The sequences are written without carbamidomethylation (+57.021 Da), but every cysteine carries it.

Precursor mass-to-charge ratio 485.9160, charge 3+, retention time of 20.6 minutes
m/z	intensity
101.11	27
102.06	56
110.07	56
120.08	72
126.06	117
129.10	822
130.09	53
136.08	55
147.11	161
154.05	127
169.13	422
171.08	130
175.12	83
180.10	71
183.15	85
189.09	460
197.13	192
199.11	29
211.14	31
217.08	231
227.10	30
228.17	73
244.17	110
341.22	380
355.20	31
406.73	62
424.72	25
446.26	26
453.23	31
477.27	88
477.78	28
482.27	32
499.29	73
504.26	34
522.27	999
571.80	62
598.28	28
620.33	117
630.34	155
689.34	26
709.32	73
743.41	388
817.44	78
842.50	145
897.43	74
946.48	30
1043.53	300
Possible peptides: {"SEPVPEKQDEAVK": "secure"}
Modifications: none
Elemental formula: C62H102N16O24
Monoisotopic mass: 1454.7253 Da
Bond coverage: 8 of 12
Protein: Protein disulfide-isomerase (BN1205_009420, A0A0F7UU04)
Protein's organism: Toxoplasma gondii
Fragment ions: y1 147.11; y4 446.26; y6 689.34; y7 817.44; y8 946.48; y9 1043.53; y9++ 522.27; y10++ 571.80; y11++ 620.33; b2 217.08; y1-H2O 129.10; y1-NH3 130.09; y2-H2O 228.17; a2 189.09; internal PEK 355.20; internal PEKQD 598.28; Imm-K 101.11; Imm-E 102.06

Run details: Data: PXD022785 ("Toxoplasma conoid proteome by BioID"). Species of origin: Toxoplasma gondii RH. Sample conditions: strain: RH Δku80 TATi; material: tachyzoites; treatment: biotin; dose: 150 µM; time: 24 h; medium: ED1 medium in human foreskin fibroblasts; extract: streptavidin pulldown. Proteolysis: trypsin. Acquisition was done on Q Exactive.